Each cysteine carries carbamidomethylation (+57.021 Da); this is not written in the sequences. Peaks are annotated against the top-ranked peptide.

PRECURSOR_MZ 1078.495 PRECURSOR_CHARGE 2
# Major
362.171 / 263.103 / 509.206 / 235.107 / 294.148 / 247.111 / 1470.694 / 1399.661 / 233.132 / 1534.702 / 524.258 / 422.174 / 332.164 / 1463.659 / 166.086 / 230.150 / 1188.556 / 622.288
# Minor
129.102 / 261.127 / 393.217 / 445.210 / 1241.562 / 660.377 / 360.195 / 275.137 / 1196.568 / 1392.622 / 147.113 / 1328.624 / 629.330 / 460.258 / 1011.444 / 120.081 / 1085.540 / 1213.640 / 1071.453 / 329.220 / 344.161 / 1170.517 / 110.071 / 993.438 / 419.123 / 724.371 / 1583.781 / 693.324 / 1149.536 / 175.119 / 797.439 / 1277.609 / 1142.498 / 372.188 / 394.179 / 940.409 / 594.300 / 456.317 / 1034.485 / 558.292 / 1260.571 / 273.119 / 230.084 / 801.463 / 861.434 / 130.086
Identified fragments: 362.171 (b3), 263.103 (b2), 509.206 (b4), 235.107 (a2), 294.148 (y2), 247.111 (internal-VM(+15.99)), 1470.694 (y14-CH4SO), 1399.661 (y13-CH4SO), 233.132 (internal-M(+15.99)I-CO), 1534.702 (y14), 524.258 (y4), 332.164 (internal-M(+15.99)IA), 1463.659 (y13), 230.150 (y2-CH4SO), 622.288 (b5), 129.102 (y1-H2O), 261.127 (internal-M(+15.99)I), 393.217 (y3), 445.210 (b4-CH4SO), 660.377 (y6-CH4SO), 360.195 (internal-VM(+15.99)I), 1392.622 (y12), 147.113 (y1), 1328.624 (y12-CH4SO), 629.330 (b6-CH4SO), 460.258 (y4-CH4SO), 120.081 (imm(F)), 1085.540 (y10-CH4SO), 329.220 (y3-CH4SO), 344.161 (b3-H2O), 110.071 (imm(H)), 724.371 (y6), 1583.781 (y15-CH4SO), 693.324 (b6), 1149.536 (y10), 1277.609 (y11), 394.179 (internal-FVM(+15.99)), 558.292 (b5-CH4SO), 1260.571 (y11-NH3), 861.434 (y7), 130.086 (y1-NH3)
Peptide: DFVM(+15.99)IAADQSNSHSIMVM(+15.99)K (prob. 0.98)
Modifications: oxidation on M4 and oxidation on M18
Explained intensity: 79%
Bond coverage: 14 of 18
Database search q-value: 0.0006

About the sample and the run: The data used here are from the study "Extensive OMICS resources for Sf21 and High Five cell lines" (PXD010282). The study's record names Spodoptera frugiperda and Trichoplusia ni. Sample details: strain: Sf21; material: cells; extract: tryptic peptides, high pH reversed-phase prefractionated; method: MaxQuant Andromeda peak list, HCD FTMS. The digest was prepared with trypsin. These are deconvoluted peaks, so an ion of higher charge, the precursor included, can appear at its 1+ m/z.